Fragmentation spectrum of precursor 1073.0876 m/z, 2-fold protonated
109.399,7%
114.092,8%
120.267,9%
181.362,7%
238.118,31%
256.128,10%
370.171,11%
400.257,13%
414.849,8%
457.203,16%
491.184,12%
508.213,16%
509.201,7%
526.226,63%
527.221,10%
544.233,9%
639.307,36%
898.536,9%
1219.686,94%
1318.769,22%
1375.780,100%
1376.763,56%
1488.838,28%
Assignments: {"y13": 1375.780, "y11": 1219.686, "b5-18": 526.226, "b6-18": 639.307, "b2-18": 238.118, "y14": 1488.838, "y12": 1318.769, "b4": 457.203, "y4": 400.257, "b3": 370.171, "b2": 256.128, "y8": 898.536, "b5": 544.233, "a1": 114.092}
Sequence: [Acetyl]-VNNSSLIGVGYTQTLRPGVK (fairly confident, 90%)
PTMs: acetylation on the N-terminus
Chemical formula: C94H157N27O30
Error: +0.8 ppm
From protein: Non-selective voltage-gated ion channel VDAC2 (VDAC2, P45880)
Protein positions: 248-267

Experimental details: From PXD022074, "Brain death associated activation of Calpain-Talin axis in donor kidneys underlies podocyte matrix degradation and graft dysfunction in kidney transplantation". Species sampled: Homo sapiens. Experimental condition: run type: fraction series; material: kidney cortex biopsy, pooled; fraction: gel slice 17. Proteins were subjected to digestion with trypsin. The peptides were measured on Q Exactive HF.